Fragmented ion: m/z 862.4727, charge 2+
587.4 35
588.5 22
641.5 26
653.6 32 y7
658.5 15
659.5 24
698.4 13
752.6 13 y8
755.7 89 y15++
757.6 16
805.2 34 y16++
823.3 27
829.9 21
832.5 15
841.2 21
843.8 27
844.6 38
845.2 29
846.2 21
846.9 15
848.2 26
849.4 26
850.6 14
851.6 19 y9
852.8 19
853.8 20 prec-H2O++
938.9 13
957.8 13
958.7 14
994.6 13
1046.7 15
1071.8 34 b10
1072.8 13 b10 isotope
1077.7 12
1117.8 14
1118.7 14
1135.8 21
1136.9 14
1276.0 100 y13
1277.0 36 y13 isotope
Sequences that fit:
1) DVPHPDVIVVPGGPPTK (90%)
Mods: none; Formula: C79H126N20O23; Backbone bonds with an ion: 6 of 16; Precursor neutral mass: 1722.931 Da

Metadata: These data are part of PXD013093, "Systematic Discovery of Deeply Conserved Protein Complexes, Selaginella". This one is from Selaginella moellendorffii. The sample: run type: fraction series; material: green tissue; extract: native protein extract, size exclusion chromatography; fraction: SEC fraction 26. Proteins were cut into peptides with trypsin. Instrument used: Orbitrap Fusion Lumos. The fragment scans are low resolution (about ±0.5 m/z).